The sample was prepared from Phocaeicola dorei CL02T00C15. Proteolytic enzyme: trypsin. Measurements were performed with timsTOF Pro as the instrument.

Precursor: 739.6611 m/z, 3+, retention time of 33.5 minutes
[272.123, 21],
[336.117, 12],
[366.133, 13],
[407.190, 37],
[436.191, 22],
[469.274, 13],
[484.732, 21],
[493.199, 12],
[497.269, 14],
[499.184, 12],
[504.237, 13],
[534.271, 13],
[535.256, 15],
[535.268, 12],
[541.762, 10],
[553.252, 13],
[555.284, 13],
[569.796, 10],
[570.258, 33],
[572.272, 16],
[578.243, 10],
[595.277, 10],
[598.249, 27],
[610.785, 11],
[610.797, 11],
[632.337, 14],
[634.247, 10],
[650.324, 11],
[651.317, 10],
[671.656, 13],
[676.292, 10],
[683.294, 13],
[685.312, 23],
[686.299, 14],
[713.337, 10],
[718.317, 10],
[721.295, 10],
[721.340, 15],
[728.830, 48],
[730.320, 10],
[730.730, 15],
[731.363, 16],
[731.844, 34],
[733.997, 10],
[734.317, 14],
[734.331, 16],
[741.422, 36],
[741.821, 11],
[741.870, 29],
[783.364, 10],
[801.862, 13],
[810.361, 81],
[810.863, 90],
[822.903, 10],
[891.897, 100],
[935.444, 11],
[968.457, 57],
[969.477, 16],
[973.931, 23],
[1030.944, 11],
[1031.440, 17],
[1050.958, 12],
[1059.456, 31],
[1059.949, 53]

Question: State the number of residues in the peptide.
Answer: 19 residues.

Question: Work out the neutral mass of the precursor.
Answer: It comes to 2215.961 Da, via (m/z − 1.00728) × 3.

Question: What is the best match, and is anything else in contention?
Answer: VGDYYYSDATFSSEKNENK
Conf.: 99%

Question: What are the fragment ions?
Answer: {"504.237": "y4", "632.337": "y5", "935.444": "y8", "541.762": "y9 2+", "685.312": "y12 2+", "728.830": "y13 2+", "810.361": "y14 2+", "891.897": "y15 2+", "1030.944": "y17 2+", "1059.456": "y18 2+", "272.123": "b3", "598.249": "b5", "801.862": "y14-NH3 2+", "1050.958": "y18-NH3 2+", "570.258": "a5", "733.997": "p-NH3 3+", "336.117": "int GDY", "407.190": "int ATFS", "499.184": "int GDYY", "734.331": "p-NH3 3+ 13C", "810.863": "y14 2+ 13C", "1031.440": "y17 2+ 13C", "1059.949": "y18 2+ 13C"}

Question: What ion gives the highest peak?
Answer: m/z 891.897 represents y15 2+, namely the last 15 residues (YYSDATFSSEKNENK), charge 2+.